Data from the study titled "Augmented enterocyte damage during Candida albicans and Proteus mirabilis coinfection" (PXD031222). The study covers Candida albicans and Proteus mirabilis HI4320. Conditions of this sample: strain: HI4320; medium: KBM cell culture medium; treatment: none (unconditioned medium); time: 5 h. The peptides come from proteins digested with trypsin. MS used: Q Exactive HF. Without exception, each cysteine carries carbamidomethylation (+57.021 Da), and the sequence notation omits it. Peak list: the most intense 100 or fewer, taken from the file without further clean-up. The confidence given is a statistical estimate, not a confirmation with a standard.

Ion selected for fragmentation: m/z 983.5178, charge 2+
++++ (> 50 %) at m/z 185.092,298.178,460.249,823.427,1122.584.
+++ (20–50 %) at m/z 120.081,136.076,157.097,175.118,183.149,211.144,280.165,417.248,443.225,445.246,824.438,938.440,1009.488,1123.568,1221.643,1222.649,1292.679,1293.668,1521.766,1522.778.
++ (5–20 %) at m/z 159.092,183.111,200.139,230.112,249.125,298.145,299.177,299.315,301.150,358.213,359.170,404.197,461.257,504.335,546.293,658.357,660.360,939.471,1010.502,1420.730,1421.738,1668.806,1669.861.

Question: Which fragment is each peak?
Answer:
Imm-F: 120.081
Imm-Y: 136.076
a2: 157.097
y1: 175.118
internal PL-CO: 183.149
b2: 185.092
internal PL: 211.144
internal TQ: 230.112
internal FT: 249.125
b3-H2O: 280.165
b3: 298.178
internal TQA: 301.150
internal PLF: 358.213
a4: 417.248
y4-NH3: 443.225
b4: 445.246
y4: 460.249
y4 isotope: 461.257
b5: 546.293
internal PLFTQA: 658.357
y6: 660.360
y7: 823.427
y7 isotope: 824.438
y8: 938.440
y9: 1009.488
y10: 1122.584
y11: 1221.643
y11 isotope: 1222.649
y12: 1292.679
y13: 1420.730
y13 isotope: 1421.738
y14: 1521.766
y14 isotope: 1522.778

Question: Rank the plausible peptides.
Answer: SPLFTQAVLADYSLPTSR
Certainty: very strong, 99%

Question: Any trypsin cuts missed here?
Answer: Missed sites: 0.

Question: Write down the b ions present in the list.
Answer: b2, b3, b4 and b5.

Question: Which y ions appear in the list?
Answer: y1, y4, y6, y7, y8, y9, y10, y11, y12, y13 and y14.